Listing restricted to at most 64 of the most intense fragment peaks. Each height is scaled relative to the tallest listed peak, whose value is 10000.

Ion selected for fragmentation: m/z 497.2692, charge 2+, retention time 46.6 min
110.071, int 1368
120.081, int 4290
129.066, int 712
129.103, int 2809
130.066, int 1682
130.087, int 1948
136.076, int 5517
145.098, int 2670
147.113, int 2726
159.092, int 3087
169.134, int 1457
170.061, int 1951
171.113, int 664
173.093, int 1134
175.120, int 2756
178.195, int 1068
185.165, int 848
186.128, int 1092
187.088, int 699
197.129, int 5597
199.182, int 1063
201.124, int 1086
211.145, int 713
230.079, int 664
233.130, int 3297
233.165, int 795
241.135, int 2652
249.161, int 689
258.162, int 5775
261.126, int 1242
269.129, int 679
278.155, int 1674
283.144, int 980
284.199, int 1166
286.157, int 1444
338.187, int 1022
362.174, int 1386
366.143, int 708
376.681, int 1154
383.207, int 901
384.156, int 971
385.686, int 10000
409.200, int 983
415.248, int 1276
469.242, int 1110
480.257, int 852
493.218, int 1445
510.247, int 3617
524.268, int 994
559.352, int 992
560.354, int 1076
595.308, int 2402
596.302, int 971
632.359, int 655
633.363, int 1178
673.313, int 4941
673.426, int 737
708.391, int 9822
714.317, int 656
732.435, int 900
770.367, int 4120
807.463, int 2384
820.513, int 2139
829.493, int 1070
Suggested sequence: WVLAWYR - confident
Modifications: none; Chemical formula: C51H68N12O9; Error: +0.6 ppm; Intensity explained: 28%; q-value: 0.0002; Protein's organism: Homo sapiens; Order not fixed by the main ion series: none
Fragment ions: 136.08 is Y immonium, 159.09 is W immonium, 175.12 is y(1), 258.16 is a(2), 284.20 is internal VLA, 286.16 is b(2), 338.19 is y(2), 524.27 is y(3), 595.31 is y(4), 708.39 is y(5), 807.46 is y(6)

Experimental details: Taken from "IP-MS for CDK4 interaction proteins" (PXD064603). Organism: Homo sapiens. Digestion protease: trypsin. Recorded with HCD fragmentation (instrument: Orbitrap Fusion Lumos).